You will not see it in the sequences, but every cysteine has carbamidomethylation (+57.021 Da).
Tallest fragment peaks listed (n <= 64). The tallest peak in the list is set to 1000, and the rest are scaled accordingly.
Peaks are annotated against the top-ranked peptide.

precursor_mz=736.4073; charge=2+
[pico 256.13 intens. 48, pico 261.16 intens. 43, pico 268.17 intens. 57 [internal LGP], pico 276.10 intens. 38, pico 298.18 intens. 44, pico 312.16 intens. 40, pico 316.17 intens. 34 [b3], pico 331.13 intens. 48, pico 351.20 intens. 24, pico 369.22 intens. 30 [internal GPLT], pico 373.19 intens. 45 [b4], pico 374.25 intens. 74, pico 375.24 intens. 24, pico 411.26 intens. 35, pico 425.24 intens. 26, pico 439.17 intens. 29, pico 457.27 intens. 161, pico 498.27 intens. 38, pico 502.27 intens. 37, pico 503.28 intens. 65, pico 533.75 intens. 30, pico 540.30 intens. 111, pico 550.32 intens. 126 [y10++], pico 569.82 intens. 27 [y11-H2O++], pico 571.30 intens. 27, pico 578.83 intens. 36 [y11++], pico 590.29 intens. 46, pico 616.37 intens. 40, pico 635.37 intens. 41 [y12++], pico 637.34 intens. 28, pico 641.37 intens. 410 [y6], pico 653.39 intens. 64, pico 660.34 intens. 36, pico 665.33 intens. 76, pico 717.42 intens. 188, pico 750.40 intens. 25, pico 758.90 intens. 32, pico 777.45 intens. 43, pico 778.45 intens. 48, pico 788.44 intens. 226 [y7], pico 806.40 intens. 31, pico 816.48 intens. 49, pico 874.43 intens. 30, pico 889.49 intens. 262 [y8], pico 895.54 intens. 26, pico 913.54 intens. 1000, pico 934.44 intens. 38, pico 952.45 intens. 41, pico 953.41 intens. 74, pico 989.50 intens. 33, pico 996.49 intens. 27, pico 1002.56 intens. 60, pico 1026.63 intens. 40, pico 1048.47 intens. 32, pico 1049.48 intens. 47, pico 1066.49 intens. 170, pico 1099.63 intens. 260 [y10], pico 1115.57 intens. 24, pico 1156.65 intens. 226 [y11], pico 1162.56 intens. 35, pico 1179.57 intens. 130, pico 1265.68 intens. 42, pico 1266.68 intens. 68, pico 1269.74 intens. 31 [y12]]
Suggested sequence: MALGPLTFPAQLGR
Confidence: 99%
Modifications: none
Formula: C67H110N18O17S
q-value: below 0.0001
Organism: Myxococcus xanthus
Stretches of unproven order: M1-A2, P5-L6, P9-R14
Likely interfering peptide: LIM(ox)QYASENLIPVTLELGGK, charge 3, m/z 735.73; its peaks: y3 261.16, b4 502.27, y5 503.28, y6 616.37, b5 665.33, y7 717.42, y8 816.48, y9 913.54, b8 952.45, y10 1026.63, b9 1066.49, b10 1179.57

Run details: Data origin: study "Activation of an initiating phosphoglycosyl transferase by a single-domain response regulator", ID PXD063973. The biological source of the sample is Myxococcus xanthus DK 1622. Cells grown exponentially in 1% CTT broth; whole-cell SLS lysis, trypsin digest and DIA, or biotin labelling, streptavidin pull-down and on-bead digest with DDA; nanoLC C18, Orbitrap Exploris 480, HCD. The protein sample was treated with trypsin for digestion. Measured on Orbitrap Exploris 480 (HCD).